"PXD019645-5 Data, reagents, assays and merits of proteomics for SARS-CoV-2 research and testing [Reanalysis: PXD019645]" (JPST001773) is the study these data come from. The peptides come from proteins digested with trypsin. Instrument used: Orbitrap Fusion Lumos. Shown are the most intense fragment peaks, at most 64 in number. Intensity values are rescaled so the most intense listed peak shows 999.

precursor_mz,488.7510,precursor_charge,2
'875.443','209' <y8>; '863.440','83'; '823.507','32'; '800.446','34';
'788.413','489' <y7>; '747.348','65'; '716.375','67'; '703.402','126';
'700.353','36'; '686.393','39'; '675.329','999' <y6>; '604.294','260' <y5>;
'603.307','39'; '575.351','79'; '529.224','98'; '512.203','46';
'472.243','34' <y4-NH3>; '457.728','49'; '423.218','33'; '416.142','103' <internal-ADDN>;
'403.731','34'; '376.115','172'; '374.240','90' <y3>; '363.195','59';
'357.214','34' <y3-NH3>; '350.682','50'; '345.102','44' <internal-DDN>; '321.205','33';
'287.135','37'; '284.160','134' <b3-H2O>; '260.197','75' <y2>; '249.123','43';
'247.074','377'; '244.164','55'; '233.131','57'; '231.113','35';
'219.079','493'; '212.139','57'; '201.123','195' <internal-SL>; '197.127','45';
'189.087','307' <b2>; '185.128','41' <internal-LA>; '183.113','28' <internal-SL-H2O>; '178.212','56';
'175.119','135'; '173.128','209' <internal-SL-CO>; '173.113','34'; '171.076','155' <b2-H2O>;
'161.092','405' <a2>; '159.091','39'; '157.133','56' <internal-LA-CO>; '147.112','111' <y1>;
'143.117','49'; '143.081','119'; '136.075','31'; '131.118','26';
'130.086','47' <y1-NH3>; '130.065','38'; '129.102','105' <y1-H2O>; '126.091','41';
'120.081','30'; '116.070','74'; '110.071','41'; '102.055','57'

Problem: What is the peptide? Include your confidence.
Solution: TSLADDNLK
Chance of being right: 0.99
Next best: none found

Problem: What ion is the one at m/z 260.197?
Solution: Peak m/z 260.197 -> y2: the last 2 residues (LK), charge 1+.

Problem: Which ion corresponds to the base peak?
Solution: m/z 675.329 is y6: the last 6 residues (ADDNLK), charge 1+.

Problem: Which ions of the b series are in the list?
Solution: b2.

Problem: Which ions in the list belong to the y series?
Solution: y1, y2, y3, y5, y6, y7 and y8.